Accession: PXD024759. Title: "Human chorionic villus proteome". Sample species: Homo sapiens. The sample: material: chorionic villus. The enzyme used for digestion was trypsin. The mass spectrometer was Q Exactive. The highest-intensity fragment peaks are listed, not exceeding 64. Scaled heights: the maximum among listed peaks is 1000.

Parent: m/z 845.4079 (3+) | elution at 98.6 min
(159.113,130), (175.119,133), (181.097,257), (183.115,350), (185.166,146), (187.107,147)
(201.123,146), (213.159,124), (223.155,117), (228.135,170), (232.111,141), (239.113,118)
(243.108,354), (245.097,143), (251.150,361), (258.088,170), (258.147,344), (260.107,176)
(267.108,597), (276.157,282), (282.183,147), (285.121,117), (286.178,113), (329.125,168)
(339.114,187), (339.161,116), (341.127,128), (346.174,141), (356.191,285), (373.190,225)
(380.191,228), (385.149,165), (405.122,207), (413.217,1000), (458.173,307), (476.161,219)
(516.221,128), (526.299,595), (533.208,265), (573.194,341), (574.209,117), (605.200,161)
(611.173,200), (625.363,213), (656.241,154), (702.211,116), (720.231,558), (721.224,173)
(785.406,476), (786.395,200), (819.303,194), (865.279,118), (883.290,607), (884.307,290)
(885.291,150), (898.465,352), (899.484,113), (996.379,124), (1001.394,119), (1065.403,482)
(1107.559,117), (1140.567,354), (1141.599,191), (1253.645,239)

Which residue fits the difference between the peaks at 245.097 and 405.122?
Spacing 160.025 -> cysteine (C) with carbamidomethylation, residue mass 160.031.

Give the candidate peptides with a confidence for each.
M(ox)PC(cam)AEDYLSVVLNQLC(cam)VLHEK
Posterior probability: 0.98

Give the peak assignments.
{"y3": 413.22, "b7": 883.29, "int HE": 267.11, "y4": 526.30, "b6": 720.23, "b9-H2O": 1065.40, "y6": 785.41, "int LH": 251.15, "int NQ": 243.11, "y9": 1140.57, "y7": 898.47, "y2-H2O": 258.15, "int PC(cam)AED": 573.19, "int LNQ": 356.19, "y2": 276.16, "b2-CH4SO": 181.10, "y10": 1253.65, "int LHE": 380.19, "int LC(cam)V": 373.19, "b4": 476.16, "y5": 625.36, "b3": 405.12, "int C(cam)V": 260.11, "int LN": 228.14, "int PC(cam)": 258.09, "int PC(cam)A": 329.13, "b5": 605.20, "int SV": 187.11, "int LS": 201.12, "int VL-CO": 185.17, "b2": 245.10, "int C(cam)V-CO": 232.11, "int SV-CO": 159.11, "int NQLC(cam)": 516.22, "b3-CH4SO": 341.13, "int VL": 213.16, "b8": 996.38, "b7-H2O": 865.28, "int HE-CO": 239.11, "int LH-CO": 223.16, "b6-H2O": 702.21, "y15-NH3++": 899.48}

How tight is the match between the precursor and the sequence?
Theoretical m/z 845.4078; mass error +0.1 ppm.